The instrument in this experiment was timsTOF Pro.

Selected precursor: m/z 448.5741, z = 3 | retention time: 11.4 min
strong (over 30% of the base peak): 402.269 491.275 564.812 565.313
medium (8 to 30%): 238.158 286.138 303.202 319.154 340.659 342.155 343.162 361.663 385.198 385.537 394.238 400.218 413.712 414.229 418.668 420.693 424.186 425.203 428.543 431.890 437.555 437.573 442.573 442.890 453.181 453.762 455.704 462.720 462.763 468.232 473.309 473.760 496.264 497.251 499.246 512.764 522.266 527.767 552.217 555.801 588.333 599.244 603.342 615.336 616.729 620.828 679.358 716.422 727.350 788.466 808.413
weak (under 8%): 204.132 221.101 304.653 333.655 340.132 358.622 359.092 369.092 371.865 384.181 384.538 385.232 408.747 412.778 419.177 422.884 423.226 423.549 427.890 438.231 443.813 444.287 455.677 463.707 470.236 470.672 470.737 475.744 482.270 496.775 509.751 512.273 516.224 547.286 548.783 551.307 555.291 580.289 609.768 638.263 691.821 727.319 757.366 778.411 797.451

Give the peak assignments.
204.132 is y2 +GK | 303.202 is y3 +V | 402.269 is y4 +V | 473.309 is y5 +A | 588.333 is y6 +D | 716.422 is y7 +K | 394.238 is y8²⁺ +A | 462.763 is y9²⁺ +H | 491.275 is y10²⁺ +G | 564.812 is y11²⁺ +F | 615.336 is y12²⁺ +T | 385.232 is y8-H2O²⁺ | 453.762 is y9-H2O²⁺ | 482.270 is y10-H2O²⁺ | 555.801 is y11-H2O²⁺ | 462.720 is b9-H2O²⁺ | 442.573 is precursor-H2O³⁺ | 442.890 is precursor-NH3³⁺ | 286.138 is DAV internal | 342.155 is FGH internal | 565.313 is y11²⁺ iso1

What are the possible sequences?
NTFGHAKDAVVGK
Match confidence: very strong, 99%

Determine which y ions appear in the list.
y2, y3, y4, y5, y6, y7, y8, y9, y10, y11 and y12.